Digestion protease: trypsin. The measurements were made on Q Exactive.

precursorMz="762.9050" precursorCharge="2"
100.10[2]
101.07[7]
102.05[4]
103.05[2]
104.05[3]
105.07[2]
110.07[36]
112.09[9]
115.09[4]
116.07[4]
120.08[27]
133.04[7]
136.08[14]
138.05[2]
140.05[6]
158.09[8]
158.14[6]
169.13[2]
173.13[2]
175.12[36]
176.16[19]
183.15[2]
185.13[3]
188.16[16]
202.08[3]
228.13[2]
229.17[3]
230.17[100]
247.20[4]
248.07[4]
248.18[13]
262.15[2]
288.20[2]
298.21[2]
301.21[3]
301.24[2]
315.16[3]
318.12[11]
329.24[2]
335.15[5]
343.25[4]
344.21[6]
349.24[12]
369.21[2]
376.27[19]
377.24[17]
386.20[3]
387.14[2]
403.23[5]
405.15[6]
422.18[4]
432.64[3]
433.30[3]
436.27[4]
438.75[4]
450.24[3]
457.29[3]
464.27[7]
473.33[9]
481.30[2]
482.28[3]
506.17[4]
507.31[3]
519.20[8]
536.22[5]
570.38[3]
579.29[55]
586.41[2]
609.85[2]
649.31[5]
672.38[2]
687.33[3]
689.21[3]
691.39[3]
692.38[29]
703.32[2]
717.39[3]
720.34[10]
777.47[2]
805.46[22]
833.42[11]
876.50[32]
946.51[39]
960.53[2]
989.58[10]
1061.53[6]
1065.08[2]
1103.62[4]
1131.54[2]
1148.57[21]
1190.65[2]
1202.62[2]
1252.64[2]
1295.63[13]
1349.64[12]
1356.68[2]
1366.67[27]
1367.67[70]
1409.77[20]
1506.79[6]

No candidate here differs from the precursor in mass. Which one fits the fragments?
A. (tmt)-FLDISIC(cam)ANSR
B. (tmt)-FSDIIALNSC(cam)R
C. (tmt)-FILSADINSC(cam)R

B, namely (tmt)-FSDIIALNSC(cam)R. Matched b and y ion counts: 6 for A, 19 for B and 11 for C.

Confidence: 0.99
Ion assignments:
mz,ion
112.09,immonium R-NH3
120.08,immonium F
133.04,immonium C(cam)
158.09,y_1-NH3
175.12,y_1
185.13,int(IA)
202.08,int(NS)
228.13,int(LN)
230.17,intact tag
248.07,int(SC(cam))
298.21,int(IIA)
315.16,int(LNS)
318.12,y_2-NH3
335.15,y_2
349.24,a_1
377.24,b_1
386.20,int(ALNS)
405.15,y_3-NH3
422.18,y_3
436.27,a_2
464.27,b_2
519.20,y_4-NH3
536.22,y_4
579.29,b_3
649.31,y_5
692.38,b_4
703.32,y_6-NH3
720.34,y_6
777.47,a_5
805.46,b_5
833.42,y_7
876.50,b_6
946.51,y_8
989.58,b_7
1061.53,y_9
1103.62,b_8
1131.54,y_10-NH3
1148.57,y_10
1190.65,b_9